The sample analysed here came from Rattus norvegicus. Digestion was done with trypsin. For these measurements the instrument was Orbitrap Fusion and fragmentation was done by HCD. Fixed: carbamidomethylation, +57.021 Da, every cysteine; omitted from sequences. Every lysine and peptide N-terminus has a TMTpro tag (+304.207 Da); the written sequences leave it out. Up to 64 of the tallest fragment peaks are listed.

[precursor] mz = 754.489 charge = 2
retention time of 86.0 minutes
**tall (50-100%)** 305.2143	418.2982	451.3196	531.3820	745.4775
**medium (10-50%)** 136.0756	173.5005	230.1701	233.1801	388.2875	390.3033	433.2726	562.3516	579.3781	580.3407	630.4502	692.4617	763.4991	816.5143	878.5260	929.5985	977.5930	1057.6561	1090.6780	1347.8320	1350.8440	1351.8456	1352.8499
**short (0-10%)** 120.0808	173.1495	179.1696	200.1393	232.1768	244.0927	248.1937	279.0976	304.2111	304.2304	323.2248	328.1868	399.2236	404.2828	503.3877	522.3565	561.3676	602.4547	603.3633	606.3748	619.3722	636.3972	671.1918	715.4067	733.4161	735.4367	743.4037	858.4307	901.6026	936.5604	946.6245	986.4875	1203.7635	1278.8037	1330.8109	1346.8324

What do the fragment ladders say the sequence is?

The precursor ion (m/z 754.489, charge 2+) has a neutral mass of 1506.963 Da.

Stepping through the y ions from the C-terminus, beginning from water plus a proton (19.018):
y1 451.3196: +432.3018 = K(+304.21)
y2 579.3781: +128.0585 = Q
y3 692.4617: +113.0836 = L/I
y4 763.4991: +71.0374 = A
y5 878.5260: +115.0269 = D
y6 977.5930: +99.0670 = V
y7 1090.6780: +113.0850 = L/I
Whole peptide (MH+) minus the last y ion: 417.29 = L/I with the terminal +304.21

For the b series, read from the N-terminus and start from a proton (1.007):
b1 418.2982: +417.2909 = L/I with the terminal +304.21
b2 531.3820: +113.0838 = L/I
b3 630.4502: +99.0682 = V
b4 745.4775: +115.0273 = D
b5 816.5143: +71.0368 = A
b6 929.5985: +113.0842 = L/I
b7 1057.6561: +128.0576 = Q
From the last b ion to the whole peptide (MH+, less water): 432.30 = K(+304.21)

The match is ILVDALQK (calculated mass 1506.963 Da). The masses do not tell L from I, so that choice is not read from the ladders.

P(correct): 99%
Peak identities:
* 418.2982 = b1
* 451.3196 = y1
* 745.4775 = b4
* 531.3820 = b2
* 305.2143 = intact tag
* 390.3033 = a1
* 579.3781 = y2
* 763.4991 = y4
* 816.5143 = b5
* 630.4502 = b3
* 929.5985 = b6
* 878.5260 = y5
* 692.4617 = y3
* 1090.6780 = y7
* 977.5930 = y6
* 1057.6561 = b7
* 562.3516 = y2-NH3
* 399.2236 = internal LVDA
* 328.1868 = internal LVD
* 503.3877 = a2
* 561.3676 = y2-H2O
* 901.6026 = a6
* 602.4547 = a3